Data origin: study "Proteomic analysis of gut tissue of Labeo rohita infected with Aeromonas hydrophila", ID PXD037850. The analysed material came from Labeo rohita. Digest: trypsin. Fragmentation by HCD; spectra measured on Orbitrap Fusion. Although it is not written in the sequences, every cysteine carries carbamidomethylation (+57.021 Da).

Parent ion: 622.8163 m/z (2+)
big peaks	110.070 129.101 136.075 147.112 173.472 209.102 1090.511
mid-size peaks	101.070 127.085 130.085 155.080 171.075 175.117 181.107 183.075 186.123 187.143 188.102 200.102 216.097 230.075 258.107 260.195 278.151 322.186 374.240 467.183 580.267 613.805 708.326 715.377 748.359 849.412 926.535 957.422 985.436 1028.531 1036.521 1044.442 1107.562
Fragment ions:
y1 147.112
y2 260.195
y3 374.240
y8 1036.521
y9 1107.562
b2 209.102
b4 467.183
b5 580.267
b6 708.326
b8 985.436
y1-H2O 129.101
y1-NH3 130.085
a2 181.107
p-H2O²⁺ 613.805
imm Q 101.070
imm H 110.070
imm Y 136.075
Peptide candidates:
  HAEELQYNLK (very strong, 99%)
PTMs: none
Error: -1.3 ppm
Explained intensity: 48%
Bond coverage: 8 of 9
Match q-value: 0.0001
Measured neutral mass: 1243.618 Da
Order not fixed by the main ion series: none